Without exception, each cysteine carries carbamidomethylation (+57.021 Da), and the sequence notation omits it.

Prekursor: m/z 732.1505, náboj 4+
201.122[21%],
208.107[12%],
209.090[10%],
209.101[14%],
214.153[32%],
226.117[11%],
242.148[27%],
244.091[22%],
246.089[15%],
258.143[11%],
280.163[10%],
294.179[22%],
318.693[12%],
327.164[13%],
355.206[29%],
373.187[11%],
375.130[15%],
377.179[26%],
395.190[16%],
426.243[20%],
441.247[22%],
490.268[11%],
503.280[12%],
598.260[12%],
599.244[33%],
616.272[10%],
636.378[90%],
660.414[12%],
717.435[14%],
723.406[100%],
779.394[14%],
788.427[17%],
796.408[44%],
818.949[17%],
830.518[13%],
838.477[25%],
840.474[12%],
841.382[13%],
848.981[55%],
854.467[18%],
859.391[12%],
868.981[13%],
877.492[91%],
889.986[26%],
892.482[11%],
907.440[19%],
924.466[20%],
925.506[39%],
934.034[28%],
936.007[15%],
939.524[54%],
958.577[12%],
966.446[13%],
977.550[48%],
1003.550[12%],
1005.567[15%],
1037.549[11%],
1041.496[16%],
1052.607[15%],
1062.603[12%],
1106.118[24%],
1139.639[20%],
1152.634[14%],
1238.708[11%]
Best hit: QLMNEVSGLSLGPPRLPVIQCPLAHAK
Match confidence: firm, 99%
Also possible: none close
Molecular formula: C129H217N37O36S2 | Calculated monoisotopic mass: 2924.5728 Da | Precursor mass error: +0.0 ppm | Explained intensity: 57% | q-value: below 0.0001 | Protein's organism: Sparus aurata | Measured neutral mass: 2924.573 Da
Peaks accounted for: 201.12 [y(2)-NH3+], 209.10 [internal AH], 214.15 [a(2)+], 242.15 [b(2)+], 244.09 [internal NE], 246.09 [internal MN], 258.14 [internal SGL], 318.69 [y(6)++], 355.21 [y(3)+], 373.19 [b(3)+], 375.13 [internal MNE], 426.24 [y(4)+], 598.26 [b(5)-H2O+], 599.24 [b(5)-NH3+], 616.27 [b(5)+], 636.38 [y(6)+], 660.41 [internal PPRLPV], 796.41 [y(7)+], 840.47 [y(15)-NH3++], 841.38 [b(8)-H2O+], 848.98 [y(15)++], 859.39 [b(8)+], 868.98 [y(16)-NH3++], 877.49 [y(16)++], 907.44 [y(8)-NH3+], 924.47 [y(8)+], 934.03 [y(17)++], 936.01 [b(18)-H2O++], 977.55 [y(18)++], 1037.55 [y(9)+], 1041.50 [b(10)-H2O+], 1062.60 [y(20)++], 1106.12 [y(21)++]

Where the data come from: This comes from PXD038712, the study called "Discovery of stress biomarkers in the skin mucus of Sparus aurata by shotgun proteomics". The analysed material came from Sparus aurata. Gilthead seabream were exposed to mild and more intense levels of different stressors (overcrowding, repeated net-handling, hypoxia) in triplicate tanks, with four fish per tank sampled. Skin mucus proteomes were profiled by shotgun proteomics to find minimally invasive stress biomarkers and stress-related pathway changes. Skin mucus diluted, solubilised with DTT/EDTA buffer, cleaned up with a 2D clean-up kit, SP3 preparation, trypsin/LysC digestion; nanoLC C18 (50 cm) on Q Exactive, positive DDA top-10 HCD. Digest: trypsin. For these measurements the instrument was Q Exactive.